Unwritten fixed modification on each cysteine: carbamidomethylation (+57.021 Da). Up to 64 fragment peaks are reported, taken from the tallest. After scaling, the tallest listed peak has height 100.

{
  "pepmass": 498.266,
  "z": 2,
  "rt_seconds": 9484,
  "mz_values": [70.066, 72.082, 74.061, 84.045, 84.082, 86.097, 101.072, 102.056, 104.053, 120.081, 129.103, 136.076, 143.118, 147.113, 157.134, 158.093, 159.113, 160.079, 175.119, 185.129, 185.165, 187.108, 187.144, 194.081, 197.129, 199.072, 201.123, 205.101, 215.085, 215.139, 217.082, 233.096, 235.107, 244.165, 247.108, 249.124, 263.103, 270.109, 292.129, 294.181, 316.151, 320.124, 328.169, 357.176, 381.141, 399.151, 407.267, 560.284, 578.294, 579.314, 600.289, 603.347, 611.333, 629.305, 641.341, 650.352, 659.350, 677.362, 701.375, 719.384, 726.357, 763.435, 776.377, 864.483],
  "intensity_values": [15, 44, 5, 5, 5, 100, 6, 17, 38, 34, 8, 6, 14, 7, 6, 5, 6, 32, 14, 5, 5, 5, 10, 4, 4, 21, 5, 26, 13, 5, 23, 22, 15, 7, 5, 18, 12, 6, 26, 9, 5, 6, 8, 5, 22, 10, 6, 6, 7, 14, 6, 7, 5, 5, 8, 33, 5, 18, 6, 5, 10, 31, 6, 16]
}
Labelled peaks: 147.113 y1 +K, 294.181 y2 +F, 407.267 y3 +L, 579.314 y5 +GD, 650.352 y6 +A, 763.435 y7 +I, 864.483 y8 +T, 233.096 b2 +MT, 129.103 y1-H2O, 215.085 b2-H2O, 328.169 b3-H2O, 205.101 a2, 157.134 internal IA-CO, 185.129 internal IA, 187.144 internal TI-CO, 197.129 internal TI-H2O, 215.139 internal TI, 357.176 internal IAGD, 74.061 imm. T, 84.082 imm. K-NH3, 86.097 imm. L/I, 104.053 imm. M, 120.081 imm. F
Leading candidate: MTIAGDLFK
Match confidence: confident, 99%
Bonds covered: 7 of 8 | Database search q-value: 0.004 | Neutral mass: 994.517 Da

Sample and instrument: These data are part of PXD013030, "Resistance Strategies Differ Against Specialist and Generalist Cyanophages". Digestion protease: trypsin. Recorded with HCD fragmentation (instrument: Q Exactive).